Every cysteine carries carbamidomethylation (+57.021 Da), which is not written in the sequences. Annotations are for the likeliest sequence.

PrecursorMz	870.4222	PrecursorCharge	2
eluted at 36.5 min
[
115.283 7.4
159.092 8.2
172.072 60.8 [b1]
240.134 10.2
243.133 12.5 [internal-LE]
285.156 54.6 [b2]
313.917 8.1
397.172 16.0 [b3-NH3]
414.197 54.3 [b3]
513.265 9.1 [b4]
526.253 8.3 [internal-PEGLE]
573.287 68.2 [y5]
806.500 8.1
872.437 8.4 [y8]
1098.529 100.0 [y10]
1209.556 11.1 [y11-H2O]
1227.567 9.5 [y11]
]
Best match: [Carbamyl]-QLEVEPEGLEPEAEK - fairly high, 90%
PTMs: carbamylation on the N-terminus
Formula: C74H118N18O30
Calculated monoisotopic mass: 1738.8261 Da
Error: +2.1 ppm
Share of listed intensity explained: 91%
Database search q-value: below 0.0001
Protein match: Lon protease homolog, mitochondrial (Lonp1, Q8CGK3)
Observed mass: 1738.830 Da

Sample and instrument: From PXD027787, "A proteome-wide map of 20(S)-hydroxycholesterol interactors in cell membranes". The sample was prepared from Mus musculus. Digestion of the proteins employed trypsin. Precursor fragmentation: HCD.